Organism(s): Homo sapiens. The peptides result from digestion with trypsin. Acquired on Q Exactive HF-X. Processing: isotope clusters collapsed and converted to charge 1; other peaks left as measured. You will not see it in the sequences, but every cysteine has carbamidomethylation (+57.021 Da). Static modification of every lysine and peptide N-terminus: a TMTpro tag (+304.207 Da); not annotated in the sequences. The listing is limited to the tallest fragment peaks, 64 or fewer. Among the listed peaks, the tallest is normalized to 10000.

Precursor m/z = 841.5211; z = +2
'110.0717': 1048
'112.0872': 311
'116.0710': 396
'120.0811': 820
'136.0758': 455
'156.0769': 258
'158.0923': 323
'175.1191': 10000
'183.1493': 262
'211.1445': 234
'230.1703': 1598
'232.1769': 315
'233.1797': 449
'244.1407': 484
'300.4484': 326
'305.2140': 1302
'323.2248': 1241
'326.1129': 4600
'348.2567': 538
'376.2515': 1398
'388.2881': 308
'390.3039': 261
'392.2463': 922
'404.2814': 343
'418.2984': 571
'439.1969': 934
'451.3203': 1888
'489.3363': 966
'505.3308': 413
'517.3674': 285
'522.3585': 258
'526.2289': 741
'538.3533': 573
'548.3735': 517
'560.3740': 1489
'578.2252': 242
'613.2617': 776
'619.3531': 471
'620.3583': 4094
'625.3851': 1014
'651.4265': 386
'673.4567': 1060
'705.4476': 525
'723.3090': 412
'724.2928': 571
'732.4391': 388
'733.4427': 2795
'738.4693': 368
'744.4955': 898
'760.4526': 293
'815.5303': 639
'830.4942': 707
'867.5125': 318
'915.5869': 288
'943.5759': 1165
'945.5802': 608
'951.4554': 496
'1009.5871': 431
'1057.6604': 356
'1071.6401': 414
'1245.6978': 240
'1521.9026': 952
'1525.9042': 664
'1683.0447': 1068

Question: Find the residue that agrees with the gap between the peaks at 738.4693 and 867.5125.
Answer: The match is glutamate (E): gap 129.0432, residue mass 129.0426.

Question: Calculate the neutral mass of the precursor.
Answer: 1681.028 Da, the result of (m/z minus 1.00728) times 2.

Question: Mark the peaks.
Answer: tag ion at 305.2140, a1 at 348.2567, b1 at 376.2515, y1 at 451.3203, b2 at 489.3363, y2 at 538.3533, b3 at 560.3740, y3 at 625.3851, b4 at 673.4567, y4 at 738.4693, b5 at 744.4955, b6 at 815.5303, y5 at 867.5125, y7 at 1009.5871, b8 at 1057.6604

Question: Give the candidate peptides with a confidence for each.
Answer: {"ALALAAEISSK": 0.99}

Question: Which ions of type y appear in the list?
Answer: y1, y2, y3, y4, y5 and y7.

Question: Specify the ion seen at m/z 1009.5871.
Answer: m/z 1009.5871 is assigned as y7, that is, the last 7 residues (AAEISSK), charge 1+.

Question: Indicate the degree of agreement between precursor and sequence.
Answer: Using the theoretical m/z of 841.5208, one obtains an error of +0.3 ppm.